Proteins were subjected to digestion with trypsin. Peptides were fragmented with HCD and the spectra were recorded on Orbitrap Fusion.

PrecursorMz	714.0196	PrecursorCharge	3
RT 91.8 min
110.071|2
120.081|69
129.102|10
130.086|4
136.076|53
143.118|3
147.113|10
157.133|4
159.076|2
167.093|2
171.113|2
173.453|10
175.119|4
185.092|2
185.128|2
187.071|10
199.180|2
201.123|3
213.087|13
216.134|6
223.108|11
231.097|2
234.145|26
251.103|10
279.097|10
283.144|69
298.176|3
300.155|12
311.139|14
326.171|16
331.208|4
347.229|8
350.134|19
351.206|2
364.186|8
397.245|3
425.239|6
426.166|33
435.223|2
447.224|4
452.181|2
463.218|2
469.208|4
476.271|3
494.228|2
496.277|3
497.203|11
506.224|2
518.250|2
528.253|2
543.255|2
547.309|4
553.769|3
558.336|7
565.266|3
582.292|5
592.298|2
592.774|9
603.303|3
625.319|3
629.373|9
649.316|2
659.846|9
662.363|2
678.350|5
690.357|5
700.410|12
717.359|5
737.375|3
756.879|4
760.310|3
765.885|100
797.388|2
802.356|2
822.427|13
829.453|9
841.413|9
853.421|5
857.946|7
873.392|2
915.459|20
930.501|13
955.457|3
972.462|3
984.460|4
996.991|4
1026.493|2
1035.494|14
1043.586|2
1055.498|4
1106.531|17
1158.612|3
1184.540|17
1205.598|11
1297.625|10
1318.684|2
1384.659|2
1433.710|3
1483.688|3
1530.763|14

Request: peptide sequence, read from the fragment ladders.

Neutral precursor mass: 2139.037 Da, from m/z 714.0196 at charge 3+.

y ladder (C-terminus first), start = water + proton (19.018):
y1 147.113: +128.095 = K
y2 234.145: +87.032 = S
y3 347.229: +113.084 = L/I
y4 476.271: +129.042 = E
y5 547.309: +71.038 = A
y6 678.350: +131.041 = M
y7 841.413: +163.063 = Y
y8 1035.494: +194.081 = H(+57.02)
y9 1106.531: +71.037 = A
y10 1205.598: +99.067 = V
y11 1318.684: +113.086 = L/I
y12 1433.710: +115.026 = D
y13 1530.763: +97.053 = P
Intact peptide (MH+) less the final y ion: 609.28 = a gap, left open

Here is the b series, read from the N-terminus and starting from a proton (1.007):
b2 311.139: +310.132 = a gap, perhaps F + Y
b3 426.166: +115.027 = D
b4 497.203: +71.037 = A

Joining the ladders at b 497.203 and y 1530.763: 113.09 = L/I

Putting the steps together: [310.132]DALPDLVAH[+57.0215]YMAELSK. This is not a full sequence. Leu and Ile weigh the same, so both are written L.

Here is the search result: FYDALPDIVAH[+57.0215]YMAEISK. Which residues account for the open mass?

FY accounts for the 310.132 gap (calc. 310.132).
Calculated mass 2139.035 Da; observed 2139.037 Da.

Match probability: 0.90
Peak identities:
- 110.071: H immonium
- 120.081: F immonium
- 129.102: y1-18
- 130.086: y1-17
- 136.076: Y immonium
- 143.118: int. VA-28
- 147.113: y1
- 157.133: int. AL-28
- 159.076: int. DA-28
- 171.113: int. VA
- 185.092: int. PD-28
- 185.128: int. AL
- 187.071: int. DA
- 201.123: int. IS
- 213.087: int. PD
- 216.134: y2-18
- 234.145: y2
- 251.103: int. YD-28
- 279.097: int. YD
- 283.144: a2
- 300.155: int. DAL
- 311.139: b2
- 326.171: int. LPD
- 347.229: y3
- 350.134: int. YDA
- 425.239: int. PDIV
- 426.166: b3
- 463.218: int. YDAL
- 469.208: a4
- 476.271: y4
- 496.277: int. PDIVA
- 497.203: b4
- 518.250: y8(2+)
- 528.253: int. VAH[+57.0215]Y
- 547.309: y5
- 553.769: y9(2+)
- 603.303: y10(2+)
- 659.846: y11(2+)
- 678.350: y6
- 690.357: int. PDIVAH[+57.0215]
- 717.359: y12(2+)
- 756.879: y13-18(2+)
- 765.885: y13(2+)
- 822.427: y14(2+)
- 841.413: y7
- 857.946: y15(2+)
- 915.459: y16(2+)
- 996.991: y17(2+)
- 1035.494: y8
- 1106.531: y9
- 1205.598: y10
- 1318.684: y11
- 1433.710: y12
- 1530.763: y13